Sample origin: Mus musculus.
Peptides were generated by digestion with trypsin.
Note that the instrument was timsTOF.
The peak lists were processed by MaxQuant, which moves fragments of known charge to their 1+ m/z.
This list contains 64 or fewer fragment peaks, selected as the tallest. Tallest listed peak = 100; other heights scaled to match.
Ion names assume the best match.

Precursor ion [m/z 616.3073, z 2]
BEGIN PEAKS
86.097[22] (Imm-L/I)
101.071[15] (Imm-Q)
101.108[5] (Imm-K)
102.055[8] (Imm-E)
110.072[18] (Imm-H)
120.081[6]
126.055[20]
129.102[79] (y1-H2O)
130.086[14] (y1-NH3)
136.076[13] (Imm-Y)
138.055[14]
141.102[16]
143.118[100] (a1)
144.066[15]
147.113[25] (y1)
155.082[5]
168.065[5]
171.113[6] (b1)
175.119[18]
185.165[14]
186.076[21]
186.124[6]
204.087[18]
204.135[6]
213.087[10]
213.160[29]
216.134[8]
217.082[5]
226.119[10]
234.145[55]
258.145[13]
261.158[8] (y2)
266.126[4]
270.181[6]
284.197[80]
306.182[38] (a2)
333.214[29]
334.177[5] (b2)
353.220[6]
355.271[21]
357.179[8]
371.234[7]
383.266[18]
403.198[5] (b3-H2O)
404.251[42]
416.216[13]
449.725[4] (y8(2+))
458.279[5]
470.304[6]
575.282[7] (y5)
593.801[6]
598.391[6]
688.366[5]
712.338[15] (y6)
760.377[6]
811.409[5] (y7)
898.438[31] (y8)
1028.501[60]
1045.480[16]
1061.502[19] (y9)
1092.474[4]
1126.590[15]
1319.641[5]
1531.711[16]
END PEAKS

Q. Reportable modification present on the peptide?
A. Yep: carbamidomethylation on the N-terminus.

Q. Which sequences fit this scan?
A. {"[Carbamidomethyl]-LYSVHQEGNK": "probable, 85%"}